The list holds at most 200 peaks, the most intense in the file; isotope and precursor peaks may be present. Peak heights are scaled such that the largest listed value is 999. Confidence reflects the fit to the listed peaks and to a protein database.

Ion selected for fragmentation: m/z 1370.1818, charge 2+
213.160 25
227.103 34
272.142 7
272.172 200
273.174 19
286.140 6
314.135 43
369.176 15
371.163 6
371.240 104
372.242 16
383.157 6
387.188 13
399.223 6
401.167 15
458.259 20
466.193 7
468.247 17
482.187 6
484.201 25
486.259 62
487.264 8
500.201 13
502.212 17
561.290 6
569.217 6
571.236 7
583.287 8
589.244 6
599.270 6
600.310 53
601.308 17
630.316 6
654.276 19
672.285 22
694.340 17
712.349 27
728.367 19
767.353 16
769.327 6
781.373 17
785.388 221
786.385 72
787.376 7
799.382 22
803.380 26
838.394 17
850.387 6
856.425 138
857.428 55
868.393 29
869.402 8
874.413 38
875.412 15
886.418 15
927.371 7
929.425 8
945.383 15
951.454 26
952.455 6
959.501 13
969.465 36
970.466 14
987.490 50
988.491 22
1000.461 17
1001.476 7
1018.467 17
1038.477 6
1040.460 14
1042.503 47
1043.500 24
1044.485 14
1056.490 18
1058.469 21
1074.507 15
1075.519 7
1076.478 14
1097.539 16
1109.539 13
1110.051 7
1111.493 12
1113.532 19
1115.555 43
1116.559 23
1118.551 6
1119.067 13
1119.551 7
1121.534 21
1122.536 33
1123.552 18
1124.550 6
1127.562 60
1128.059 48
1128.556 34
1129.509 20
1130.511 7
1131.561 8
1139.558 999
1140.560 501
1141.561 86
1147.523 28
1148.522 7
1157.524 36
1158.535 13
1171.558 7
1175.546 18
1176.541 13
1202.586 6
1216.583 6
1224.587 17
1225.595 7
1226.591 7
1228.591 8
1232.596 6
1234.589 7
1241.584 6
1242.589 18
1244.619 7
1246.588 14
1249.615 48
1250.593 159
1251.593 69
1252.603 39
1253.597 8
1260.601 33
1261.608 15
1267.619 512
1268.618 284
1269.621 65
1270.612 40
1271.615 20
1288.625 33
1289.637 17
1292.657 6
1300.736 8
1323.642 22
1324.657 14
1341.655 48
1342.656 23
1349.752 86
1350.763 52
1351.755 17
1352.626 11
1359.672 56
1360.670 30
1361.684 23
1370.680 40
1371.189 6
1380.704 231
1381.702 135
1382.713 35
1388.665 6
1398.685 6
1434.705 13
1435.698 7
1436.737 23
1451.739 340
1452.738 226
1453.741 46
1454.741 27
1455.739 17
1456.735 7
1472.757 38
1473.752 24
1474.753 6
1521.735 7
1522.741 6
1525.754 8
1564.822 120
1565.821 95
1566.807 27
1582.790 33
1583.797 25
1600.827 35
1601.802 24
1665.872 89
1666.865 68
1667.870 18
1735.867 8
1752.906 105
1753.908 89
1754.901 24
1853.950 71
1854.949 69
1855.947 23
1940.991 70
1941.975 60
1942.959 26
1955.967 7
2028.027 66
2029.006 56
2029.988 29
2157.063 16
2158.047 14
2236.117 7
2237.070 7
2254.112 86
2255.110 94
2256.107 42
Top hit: LVEGSPESSTSTLAIQPWAGQNEIPK
Match confidence: fairly high
Other contenders: none
Chemical formula: C120H191N31O42
Intensity explained: 52%
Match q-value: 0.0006
Protein: CreA family protein (F7D13_02500, A0ABX6EEB4)
Neutral mass: 2738.349 Da
Peak assignments: y11 1267.62; y13 1451.74; y11 isotope 1268.62; y12 1380.70; y13 isotope 1452.74; y11-NH3 1250.59; y12 isotope 1381.70; y14 1564.82; y16 1752.91; y14 isotope 1565.82; b22 isotope 2255.11; y16 isotope 1753.91; y15 1665.87; b22 2254.11; y17 1853.95; y18 1940.99; y11-NH3 isotope 1251.59; y17 isotope 1854.95; y15 isotope 1666.87; y19 2028.03; y11 2nd isotope 1269.62; b5 486.26; y21++ 1127.56; b14 1359.67; y11-H2O 1249.62; b14-H2O 1341.66; y21++ isotope 1128.06; y13 2nd isotope 1453.74; internal SPE 314.14; b22 2nd isotope 2256.11; y11-NH3 2nd isotope 1252.60; b15 1472.76; b12-H2O 1157.52; b10-H2O 969.47; y12 2nd isotope 1382.71; b16 1600.83; internal PE 227.10; y21++ 2nd isotope 1128.56; y10-NH3 1122.54; b16-H2O 1582.79; b13 1288.63; b14 isotope 1360.67; b9-H2O 868.39; y13 3rd isotope 1454.74; b7 712.35; b2 213.16; b16-H2O isotope 1583.80; b15 isotope 1473.75; y16 2nd isotope 1754.90; y17 2nd isotope 1855.95; b14 2nd isotope 1361.68; b14-H2O isotope 1342.66; b8 799.38; a5 458.26; b12 1175.55; y15 2nd isotope 1667.87; b11-H2O 1056.49; b8-H2O 781.37; b5-H2O 468.25; internal PESST 502.21; b7-H2O 694.34; b13 isotope 1289.64; y20 2157.06; internal SPES 401.17; b9 886.42; b11 1074.51; b10-H2O isotope 970.47; y21-NH3++ 1119.07; b12 isotope 1176.54; b12-H2O isotope 1158.54; y16-NH3 1735.87; b5 isotope 487.26; y11-NH3 3rd isotope 1253.60; b9-H2O isotope 869.40; b11 isotope 1075.52; b22-H2O 2236.12; b22-NH3 2237.07; b15 2nd isotope 1474.75; internal PESSTS 589.24; y21-H2O++ 1118.55; internal VEG 286.14; b4 399.22; internal AGQN 371.16

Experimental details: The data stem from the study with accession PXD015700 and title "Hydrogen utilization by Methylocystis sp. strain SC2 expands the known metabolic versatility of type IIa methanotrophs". Taxonomy: Methylocystis hydrogenophila. Sample details: strain: SC2; material: cells. Peptides were produced with trypsin as the protease. MS used: Q Exactive.